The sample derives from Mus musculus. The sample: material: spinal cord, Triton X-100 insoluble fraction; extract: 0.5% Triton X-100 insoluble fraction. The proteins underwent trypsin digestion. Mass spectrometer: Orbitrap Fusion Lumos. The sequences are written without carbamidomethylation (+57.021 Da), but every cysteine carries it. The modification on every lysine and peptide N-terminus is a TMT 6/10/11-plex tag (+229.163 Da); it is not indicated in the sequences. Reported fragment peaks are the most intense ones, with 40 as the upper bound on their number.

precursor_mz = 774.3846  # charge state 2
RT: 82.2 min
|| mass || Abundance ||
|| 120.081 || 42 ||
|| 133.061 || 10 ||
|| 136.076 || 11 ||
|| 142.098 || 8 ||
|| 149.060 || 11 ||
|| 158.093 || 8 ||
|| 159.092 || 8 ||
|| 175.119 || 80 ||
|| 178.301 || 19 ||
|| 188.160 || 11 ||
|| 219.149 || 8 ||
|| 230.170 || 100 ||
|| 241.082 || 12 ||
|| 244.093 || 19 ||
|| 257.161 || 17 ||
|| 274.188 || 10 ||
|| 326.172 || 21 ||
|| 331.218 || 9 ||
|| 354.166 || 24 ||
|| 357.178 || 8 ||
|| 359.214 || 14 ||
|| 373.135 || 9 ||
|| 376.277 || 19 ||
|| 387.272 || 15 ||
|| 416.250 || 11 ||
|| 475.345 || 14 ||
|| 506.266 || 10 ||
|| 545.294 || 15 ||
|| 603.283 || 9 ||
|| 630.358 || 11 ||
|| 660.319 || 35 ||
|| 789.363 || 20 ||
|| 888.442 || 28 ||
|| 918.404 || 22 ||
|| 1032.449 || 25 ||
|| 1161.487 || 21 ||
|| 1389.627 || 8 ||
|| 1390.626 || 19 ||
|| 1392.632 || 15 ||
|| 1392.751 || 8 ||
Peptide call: WEDEENEIVR (prob. 99%)
Chemical formula: C64[13C]4H103N16[15N]O24; Calculated monoisotopic mass: 1546.7466 Da; Bonds covered: 9 of 9; Species: Mus musculus; Observed mass: 1546.755 Da; Order taken from the database: none
Ions assigned: y1 = 175.119; y2 = 274.188; y3 = 387.272; y5 = 630.358; y7 = 888.442; b1 = 416.250; b2 = 545.294; b3 = 660.319; b4 = 789.363; b5 = 918.404; b6 = 1032.449; b7 = 1161.487; y1-NH3 = 158.093; y2-NH3 = 257.161; internal-EN = 244.093; internal-NEI = 357.178; internal-EEN = 373.135; imm. W = 159.092; cleaved tag = 230.170